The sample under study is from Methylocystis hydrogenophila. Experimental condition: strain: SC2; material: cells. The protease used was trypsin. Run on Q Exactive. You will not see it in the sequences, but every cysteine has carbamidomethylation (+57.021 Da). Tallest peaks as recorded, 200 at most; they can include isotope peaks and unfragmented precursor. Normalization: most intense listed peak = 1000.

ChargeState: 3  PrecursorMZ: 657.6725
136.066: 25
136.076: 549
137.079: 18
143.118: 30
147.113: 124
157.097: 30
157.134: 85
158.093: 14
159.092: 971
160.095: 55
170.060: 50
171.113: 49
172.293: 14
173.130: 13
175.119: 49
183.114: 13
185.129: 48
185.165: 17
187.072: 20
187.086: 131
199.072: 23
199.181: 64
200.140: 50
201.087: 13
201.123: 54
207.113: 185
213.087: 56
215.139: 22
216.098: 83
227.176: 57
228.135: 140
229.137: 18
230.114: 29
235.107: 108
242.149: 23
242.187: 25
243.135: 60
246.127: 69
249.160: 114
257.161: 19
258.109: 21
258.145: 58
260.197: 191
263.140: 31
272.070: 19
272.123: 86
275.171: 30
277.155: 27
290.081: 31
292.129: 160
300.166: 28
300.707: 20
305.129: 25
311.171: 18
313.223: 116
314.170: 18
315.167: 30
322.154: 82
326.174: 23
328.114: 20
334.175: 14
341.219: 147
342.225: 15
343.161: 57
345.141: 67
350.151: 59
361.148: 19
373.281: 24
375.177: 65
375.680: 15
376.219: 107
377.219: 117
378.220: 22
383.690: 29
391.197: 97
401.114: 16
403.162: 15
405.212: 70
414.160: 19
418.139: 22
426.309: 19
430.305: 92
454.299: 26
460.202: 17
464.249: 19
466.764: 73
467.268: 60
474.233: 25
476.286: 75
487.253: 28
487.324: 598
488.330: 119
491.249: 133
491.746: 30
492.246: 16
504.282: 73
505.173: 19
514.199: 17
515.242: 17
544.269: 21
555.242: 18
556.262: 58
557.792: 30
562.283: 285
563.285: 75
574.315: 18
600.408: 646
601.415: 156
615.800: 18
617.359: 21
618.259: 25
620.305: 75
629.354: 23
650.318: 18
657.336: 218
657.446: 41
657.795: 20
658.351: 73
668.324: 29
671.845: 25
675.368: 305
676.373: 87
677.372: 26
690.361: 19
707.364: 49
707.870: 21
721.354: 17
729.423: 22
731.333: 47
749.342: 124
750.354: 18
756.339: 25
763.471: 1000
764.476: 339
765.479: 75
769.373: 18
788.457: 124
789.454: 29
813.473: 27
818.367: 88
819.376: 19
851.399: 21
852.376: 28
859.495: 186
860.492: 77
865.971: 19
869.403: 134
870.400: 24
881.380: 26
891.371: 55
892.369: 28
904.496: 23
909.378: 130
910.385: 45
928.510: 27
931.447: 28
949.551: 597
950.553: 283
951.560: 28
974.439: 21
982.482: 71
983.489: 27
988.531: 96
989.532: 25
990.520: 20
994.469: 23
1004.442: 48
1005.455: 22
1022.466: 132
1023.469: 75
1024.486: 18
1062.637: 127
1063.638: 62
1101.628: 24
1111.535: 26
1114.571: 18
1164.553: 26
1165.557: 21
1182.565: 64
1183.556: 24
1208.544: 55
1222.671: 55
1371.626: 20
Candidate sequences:
1. YAGLSQECLWYIGGIIK (prob. 99%)
Mods: only the fixed ones
Molecular formula: C92H139N21O25S
Cleavages seen: 14 of 16
Observed mass: 1969.996 Da
Order not fixed by the main ion series: Y1-A2, S5-Q6
Ion assignments:
- 763.471: y7
- 159.092: immonium W
- 600.408: y6
- 487.324: y5
- 949.551: y8
- 136.076: immonium Y
- 764.476: y7 isotope
- 950.553: y8 isotope
- 260.197: y2
- 207.113: a2
- 292.129: b3
- 601.415: y6 isotope
- 341.219: internal IGGI
- 228.135: internal IGG
- 1022.466: b9
- 909.378: b8
- 1062.637: y9
- 147.113: y1
- 749.342: b7
- 488.330: y5 isotope
- 377.219: a4
- 249.160: internal YI-CO
- 235.107: b2
- 391.197: internal YIGG
- 430.305: y4
- 216.098: internal SQ
- 322.154: internal WY-CO
- 620.305: b6
- 765.479: y7 2nd isotope
- 1023.469: b9 isotope
- 466.764: y8-NH3^2+
- 405.212: b4
- 345.141: internal SQE
- 199.181: internal II-CO
- 1063.638: y9 isotope
- 467.268: y8-NH3^2+ isotope
- 350.151: internal WY
- 258.145: internal GLS
- 227.176: internal II
- 1208.544: b10
- 1222.671: y10
- 891.371: b8-H2O
- 160.095: immonium W isotope
- 201.123: internal LS
- 171.113: internal GL
- 1004.442: b9-H2O
- 731.333: b7-H2O
- 910.385: b8 isotope
- 290.081: internal EC
- 143.118: internal GL-CO
- 230.114: internal QE-CO
- 951.560: y8 2nd isotope
- 892.369: b8-H2O isotope
- 277.155: internal YI
- 881.380: a8
- 242.187: y2-H2O
- 474.233: b5-H2O
- 373.281: y3
- 242.149: internal AGL
- 994.469: a9
- 378.220: a4 isotope
- 418.139: internal QEC
- 258.109: internal QE
- 300.707: y6^2+
- 505.173: internal SQEC
- 272.070: internal EC-H2O
- 137.079: immonium Y isotope
- 229.137: internal IGG isotope
- 721.354: a7
- 460.202: internal CLW
- 403.162: internal ECL
- 342.225: internal IGGI isotope
- 334.175: internal YIG
- 173.130: internal LS-CO
- 183.114: internal LS-H2O